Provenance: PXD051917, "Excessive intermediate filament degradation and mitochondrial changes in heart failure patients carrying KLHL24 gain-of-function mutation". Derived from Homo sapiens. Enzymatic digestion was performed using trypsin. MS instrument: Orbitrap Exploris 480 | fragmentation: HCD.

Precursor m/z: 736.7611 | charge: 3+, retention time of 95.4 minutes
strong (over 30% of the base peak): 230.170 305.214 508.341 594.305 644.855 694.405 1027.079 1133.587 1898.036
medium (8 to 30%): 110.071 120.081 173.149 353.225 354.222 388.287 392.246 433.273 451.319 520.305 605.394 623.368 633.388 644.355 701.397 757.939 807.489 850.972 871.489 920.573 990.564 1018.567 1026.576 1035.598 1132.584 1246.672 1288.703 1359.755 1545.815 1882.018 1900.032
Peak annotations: 120.081: Imm-F, 305.214: intact tag, 392.246: b1+, 451.319: y1+, 508.341: y2+, 594.305: b3+, 623.368: y3+, 644.855: b6++, 694.405: y4+, 701.397: b7++, 757.939: b8++, 807.489: y5+, 850.972: b10++, 920.573: y6+, 1018.567: y7-NH3+, 1035.598: y7+, 1288.703: b6+
Top candidate: (tmtpro)-SSDK(tmtpro)FDIIADGK(tmtpro)
Assignment confidence: 0.99
Not ruled out: none
Mods: a TMTpro tag on the N-terminus, a TMTpro tag on K4 and a TMTpro tag on K12
Theoretical neutral mass: 2207.2619 Da
Precursor error: -0.2 ppm
Intensity explained: 52%
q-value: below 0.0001
From protein: Titin (TTN, Q8WZ42)
Location: 12453-12464
Organism: Homo sapiens
Measured neutral mass: 2207.261 Da